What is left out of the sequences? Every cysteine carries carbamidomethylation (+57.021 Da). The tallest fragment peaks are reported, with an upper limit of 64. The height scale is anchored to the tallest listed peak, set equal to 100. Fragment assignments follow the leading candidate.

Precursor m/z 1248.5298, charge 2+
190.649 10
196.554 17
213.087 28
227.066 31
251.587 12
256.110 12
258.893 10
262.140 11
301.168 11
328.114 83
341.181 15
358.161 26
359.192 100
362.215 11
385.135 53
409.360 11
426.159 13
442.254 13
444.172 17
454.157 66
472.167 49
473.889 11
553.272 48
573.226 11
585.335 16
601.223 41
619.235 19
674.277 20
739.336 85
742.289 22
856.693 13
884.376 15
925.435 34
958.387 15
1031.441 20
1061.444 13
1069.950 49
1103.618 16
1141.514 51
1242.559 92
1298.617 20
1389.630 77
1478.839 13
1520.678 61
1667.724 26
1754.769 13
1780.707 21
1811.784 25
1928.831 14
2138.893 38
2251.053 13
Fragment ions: 262.140: y2, 359.192: y3, 553.272: y5, 739.336: y7, 925.435: y9, 1141.514: y11, 1242.559: y12, 1389.630: y13, 1520.678: y14, 1667.724: y15, 1754.769: y16, 1811.784: y17, 2138.893: y20, 1069.950: y20 2+, 358.161: b3, 742.289: b7, 341.181: y3-H2O, 1061.444: y20-NH3 2+, 227.066: b2-H2O, 958.387: b9-H2O, 213.087: int(PD), 328.114: int(PDD), 385.135: int(PDDG), 472.167: int(PDDGS), 619.235: int(PDDGSF)
Sequence: (ac)-SDLPDDGSFMFTSESVGEGHPDK (confidence 99%)
Mods: acetylation on the N-terminus
Theoretical neutral mass: 2495.0435 Da
Precursor error: +0.6 ppm
Matched intensity: 70%
Source protein: S-adenosylmethionine synthase (MAT1A, A0A671YP32)
Position in protein: 10-32
Organism: Sparus aurata
Order not shown by the fragments: S1-L3, P4-D6, S13-E14, S15-V16, G17-E18, G19-H20, D22-K23

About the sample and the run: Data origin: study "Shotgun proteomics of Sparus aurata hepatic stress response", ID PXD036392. Sample from Sparus aurata. Recorded for this sample: material: liver; trial: net handling; time: 45 days. Digestion protease: trypsin. The data come from Q Exactive.